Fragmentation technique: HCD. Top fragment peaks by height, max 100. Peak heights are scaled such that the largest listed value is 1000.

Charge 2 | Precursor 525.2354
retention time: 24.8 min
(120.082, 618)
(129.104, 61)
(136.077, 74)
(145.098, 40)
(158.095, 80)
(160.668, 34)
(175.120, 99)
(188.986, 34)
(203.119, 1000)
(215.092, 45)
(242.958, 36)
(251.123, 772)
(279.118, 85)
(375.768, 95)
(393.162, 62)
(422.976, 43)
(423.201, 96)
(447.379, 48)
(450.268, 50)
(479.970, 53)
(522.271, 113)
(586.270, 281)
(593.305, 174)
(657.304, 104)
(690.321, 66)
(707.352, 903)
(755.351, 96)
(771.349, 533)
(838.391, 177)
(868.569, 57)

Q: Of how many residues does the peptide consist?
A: Residues: 8.

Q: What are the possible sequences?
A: FMNAYTM[+15.9949]R
Chance of being right: 0.99

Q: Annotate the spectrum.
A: {"707.352": "y6-CH4SO", "251.123": "a2", "120.082": "imm. F", "771.349": "y6", "586.270": "y4", "838.391": "y7-CH4SO", "593.305": "y5-CH4SO", "522.271": "y4-CH4SO", "657.304": "y5", "175.120": "y1", "423.201": "y3", "279.118": "b2", "158.095": "y1-NH3", "136.077": "imm. Y", "393.162": "b3"}

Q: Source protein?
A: Methylthioribulose-1-phosphate dehydratase (APIP, Q96GX9), residues 101 to 108.

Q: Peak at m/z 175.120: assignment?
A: The identity of the m/z 175.120 peak is y1: the last residue (R), charge 1+.